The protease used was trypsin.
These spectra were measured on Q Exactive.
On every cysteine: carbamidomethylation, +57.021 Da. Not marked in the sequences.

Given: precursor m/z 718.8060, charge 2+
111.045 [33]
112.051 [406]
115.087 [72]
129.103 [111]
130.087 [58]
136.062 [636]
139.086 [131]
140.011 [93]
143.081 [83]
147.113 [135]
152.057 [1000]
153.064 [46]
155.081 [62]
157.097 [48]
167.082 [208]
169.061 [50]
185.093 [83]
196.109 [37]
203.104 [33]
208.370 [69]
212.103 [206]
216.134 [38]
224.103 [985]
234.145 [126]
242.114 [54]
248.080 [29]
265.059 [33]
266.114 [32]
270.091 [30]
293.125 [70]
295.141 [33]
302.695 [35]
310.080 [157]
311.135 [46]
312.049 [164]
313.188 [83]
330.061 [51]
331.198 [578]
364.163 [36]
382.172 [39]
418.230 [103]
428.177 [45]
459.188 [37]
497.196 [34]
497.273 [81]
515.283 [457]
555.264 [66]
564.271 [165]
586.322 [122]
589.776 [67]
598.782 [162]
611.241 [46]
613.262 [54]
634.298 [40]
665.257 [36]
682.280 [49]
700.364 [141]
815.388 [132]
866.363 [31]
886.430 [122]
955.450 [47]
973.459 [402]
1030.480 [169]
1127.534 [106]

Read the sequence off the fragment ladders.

A neutral mass of 1435.597 Da follows from the precursor at m/z 718.8060 with charge 2+.

y-ion ladder, read starting at the C-terminus, from H2O plus a proton (19.018):
y1 147.113: +128.095 = K
y2 234.145: +87.032 = S
y3 331.198: +97.053 = P
y4 418.230: +87.032 = S
y5 515.283: +97.053 = P
y6 586.322: +71.039 = A
y7 700.364: +114.042 = N
y8 815.388: +115.024 = D
y9 886.430: +71.042 = A
y10 973.459: +87.029 = S
y11 1030.480: +57.021 = G
y12 1127.534: +97.054 = P
The whole peptide (MH+) lies 309.07 above the last y ion, matching a gap that this step does not resolve

Take a proton (1.007) as the start and read the b series from the N-terminus:
b2 143.081: +142.074 = a gap consistent with A + A
b3 310.080: +166.999 = S(+79.97)

These steps get as far as [gap 142.074]S(+79.97)PGSADNAPSPSK, leaving the gaps open.

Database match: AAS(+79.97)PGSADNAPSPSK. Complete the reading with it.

- AA: calculated 142.074, observed 142.074
Peptide mass: 1435.598 Da (calculated).

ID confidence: 0.99
Annotated peaks: y_1 (147.11); y_2 (234.15); y_3 (331.20); y_4 (418.23); y_5 (515.28); y_6 (586.32); y_7 (700.36); y_8 (815.39); y_9 (886.43); y_10 (973.46); y_11 (1030.48); y_12 (1127.53); y_12(2+) (564.27); b_2 (143.08); b_3 (310.08); y_1-H2O (129.10); y_1-NH3 (130.09); y_2-H2O (216.13); y_3-H2O (313.19); y_5-H2O (497.27); y_10-H2O (955.45); y_12-H2O(2+) (555.26); y_13-H3PO4(2+) (598.78); y_14-H3PO4(2+) (634.30); b_3-H3PO4 (212.10); a_2 (115.09); int. PG (155.08); int. PS-CO (157.10); int. PS-H2O (167.08); int. PS (185.09); int. PGS-H2O (224.10); int. PGS (242.11); int. S(+79.97)P (265.06); int. PGSAD (428.18)